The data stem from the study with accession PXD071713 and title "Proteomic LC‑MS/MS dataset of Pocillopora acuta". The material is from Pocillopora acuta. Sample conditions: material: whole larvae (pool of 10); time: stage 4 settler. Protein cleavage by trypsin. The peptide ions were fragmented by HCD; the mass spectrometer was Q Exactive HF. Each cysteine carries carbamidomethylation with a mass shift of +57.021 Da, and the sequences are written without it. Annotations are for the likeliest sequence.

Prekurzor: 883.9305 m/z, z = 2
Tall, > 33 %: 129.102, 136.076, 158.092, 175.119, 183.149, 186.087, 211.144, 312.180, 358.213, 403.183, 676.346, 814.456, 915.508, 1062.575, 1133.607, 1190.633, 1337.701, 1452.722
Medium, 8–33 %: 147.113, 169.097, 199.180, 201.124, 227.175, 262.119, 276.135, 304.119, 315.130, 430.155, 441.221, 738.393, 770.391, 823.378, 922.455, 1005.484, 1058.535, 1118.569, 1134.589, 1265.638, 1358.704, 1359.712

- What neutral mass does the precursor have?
  Multiplying (m/z − 1.00728) by 2 gives a neutral mass of 1765.846 Da.

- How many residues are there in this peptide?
  Length: 15 residues.

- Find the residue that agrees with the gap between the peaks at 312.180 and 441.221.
  The residue matching the gap of 129.041 is glutamate (E), residue mass 129.043.

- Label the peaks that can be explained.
  - 175.119: y1
- 312.180: y2
- 441.221: y3
- 814.456: y6
- 915.508: y7
- 1062.575: y8
- 1133.607: y9
- 1190.633: y10
- 1337.701: y11
- 1452.722: y12
- 186.087: b2
- 315.130: b3
- 430.155: b4
- 158.092: a2
- 276.135: FGA internal

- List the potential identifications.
  - NAEDFGAFTFLLEHR [firm]